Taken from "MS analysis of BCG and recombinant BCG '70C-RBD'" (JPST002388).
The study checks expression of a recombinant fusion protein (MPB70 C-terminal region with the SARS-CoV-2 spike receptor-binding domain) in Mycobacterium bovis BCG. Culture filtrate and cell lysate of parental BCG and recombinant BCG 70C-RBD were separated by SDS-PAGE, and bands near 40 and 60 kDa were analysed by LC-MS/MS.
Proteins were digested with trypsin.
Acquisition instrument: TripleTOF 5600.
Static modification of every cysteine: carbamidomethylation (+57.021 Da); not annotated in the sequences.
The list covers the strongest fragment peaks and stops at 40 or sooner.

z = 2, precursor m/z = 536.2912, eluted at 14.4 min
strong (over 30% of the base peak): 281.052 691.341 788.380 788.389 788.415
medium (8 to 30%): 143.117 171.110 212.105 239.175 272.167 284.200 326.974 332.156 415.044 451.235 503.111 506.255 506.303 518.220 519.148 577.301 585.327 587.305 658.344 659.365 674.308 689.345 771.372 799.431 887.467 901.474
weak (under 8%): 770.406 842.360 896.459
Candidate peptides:
* AVLPNATETR, 0.98
Modifications: none; Formula: C45H78N14O16; Precursor error: -3.9 ppm; Intensity explained: 36%; Measured neutral mass: 1070.568 Da; Order not shown by the fragments: A1-V2, T7-R10
Interpreted peaks:
506.255 y4
577.301 y5
691.341 y6
788.389 y7
901.474 y8
451.235 y8 2+
171.110 b2
284.200 b3
674.308 y6-NH3
771.372 y7-NH3
143.117 a2